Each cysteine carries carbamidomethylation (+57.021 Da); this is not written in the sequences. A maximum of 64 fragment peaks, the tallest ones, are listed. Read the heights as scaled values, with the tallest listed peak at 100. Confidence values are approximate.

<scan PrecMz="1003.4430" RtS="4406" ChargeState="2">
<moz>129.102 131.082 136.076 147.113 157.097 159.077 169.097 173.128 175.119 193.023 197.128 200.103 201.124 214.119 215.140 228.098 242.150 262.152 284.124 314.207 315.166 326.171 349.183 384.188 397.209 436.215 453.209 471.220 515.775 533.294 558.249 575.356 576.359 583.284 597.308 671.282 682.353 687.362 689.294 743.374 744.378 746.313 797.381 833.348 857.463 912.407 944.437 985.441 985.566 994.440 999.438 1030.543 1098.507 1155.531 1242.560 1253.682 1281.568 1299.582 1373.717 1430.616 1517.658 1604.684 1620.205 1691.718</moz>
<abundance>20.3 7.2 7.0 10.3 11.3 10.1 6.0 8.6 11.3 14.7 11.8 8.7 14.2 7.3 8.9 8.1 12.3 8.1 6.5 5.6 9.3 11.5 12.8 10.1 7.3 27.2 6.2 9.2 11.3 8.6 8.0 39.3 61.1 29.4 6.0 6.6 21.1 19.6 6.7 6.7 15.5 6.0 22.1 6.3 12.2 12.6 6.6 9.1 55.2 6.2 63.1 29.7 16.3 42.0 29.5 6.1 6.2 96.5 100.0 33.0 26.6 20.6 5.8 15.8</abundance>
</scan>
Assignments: 175.119 y1 +R | 262.152 y2 +S | 349.183 y3 +S | 436.215 y4 +S | 583.284 y5 +F | 682.353 y6 +V | 797.381 y7 +D | 912.407 y8 +D | 999.438 y9 +S | 1098.507 y10 +V | 1155.531 y11 +G | 1242.560 y12 +S | 1299.582 y13 +G | 1430.616 y14 +M | 1517.658 y15 +S | 1604.684 y16 +S | 1691.718 y17 +S | 157.097 b2 +GV | 214.119 b3 +G | 315.166 b4 +T | 1281.568 y13-H2O | 384.188 b5-H2O | 471.220 b6-H2O | 558.249 b7-H2O | 689.294 b8-H2O | 746.313 b9-H2O | 833.348 b10-H2O | 129.102 a2 | 994.440 p-H2O²⁺ | 131.082 int(GT-CO) | 159.077 int(GT)
Sequence: GVGTSSSMGSGVSDDVFSSSR (99%)
PTMs: none; Calculated monoisotopic mass: 2004.8695 Da; Mass error: +1.0 ppm; Intensity explained: 53%; Protein's organism: Homo sapiens; Stretches of unproven order: G1-V2

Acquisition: This one is from Homo sapiens. Conditions of this sample: material: saliva; clinical group: healthy; fraction: 2. For these spectra the fragmentation method was HCD.